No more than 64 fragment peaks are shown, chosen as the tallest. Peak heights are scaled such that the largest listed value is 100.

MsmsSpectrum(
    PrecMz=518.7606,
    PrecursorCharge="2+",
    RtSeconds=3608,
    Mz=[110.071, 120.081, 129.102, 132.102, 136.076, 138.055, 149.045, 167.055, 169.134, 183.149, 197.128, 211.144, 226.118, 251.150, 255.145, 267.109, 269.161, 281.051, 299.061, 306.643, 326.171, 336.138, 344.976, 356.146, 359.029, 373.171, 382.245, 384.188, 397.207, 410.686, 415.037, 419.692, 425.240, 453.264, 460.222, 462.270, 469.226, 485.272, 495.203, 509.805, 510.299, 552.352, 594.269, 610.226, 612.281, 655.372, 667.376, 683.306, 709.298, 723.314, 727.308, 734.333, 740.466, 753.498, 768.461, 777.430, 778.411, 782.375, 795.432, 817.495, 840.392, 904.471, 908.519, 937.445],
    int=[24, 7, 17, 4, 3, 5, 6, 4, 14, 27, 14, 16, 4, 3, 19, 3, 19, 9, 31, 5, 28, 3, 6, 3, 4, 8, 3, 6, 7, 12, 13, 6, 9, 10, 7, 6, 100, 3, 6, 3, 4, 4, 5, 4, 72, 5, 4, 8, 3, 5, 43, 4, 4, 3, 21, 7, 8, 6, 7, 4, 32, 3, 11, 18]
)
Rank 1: VPLDPMEHV
How sure: very high
Other candidates: -
Mods: none
Calculated monoisotopic mass: 1035.5059 Da
Precursor error: +0.7 ppm
Intensity explained: 61%
Ions assigned:
110.071,immonium H
169.134,a2
183.149,internal-PL-CO
197.128,b2
211.144,internal-PL
255.145,y2
267.109,internal-EH
306.643,y5++
326.171,internal-PLD
384.188,y3
425.240,b4
460.222,b8++
469.226,y8++
495.203,internal-PMEH
594.269,y5-H2O
612.281,y5
683.306,internal-PLDPME
709.298,y6-H2O
727.308,y6
782.375,b7
840.392,y7
937.445,y8

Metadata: Taxonomy: Homo sapiens. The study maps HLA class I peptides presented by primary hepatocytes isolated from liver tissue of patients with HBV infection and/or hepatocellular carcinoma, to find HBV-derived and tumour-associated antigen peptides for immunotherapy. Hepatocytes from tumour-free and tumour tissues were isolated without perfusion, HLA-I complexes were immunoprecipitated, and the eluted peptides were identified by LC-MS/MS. Experimental condition: extract: HLA-I bound peptides (immunoprecipitation). No enzymatic digestion preceded the measurement of these peptides. The spectra come from Orbitrap Fusion Lumos, and fragmentation was by HCD.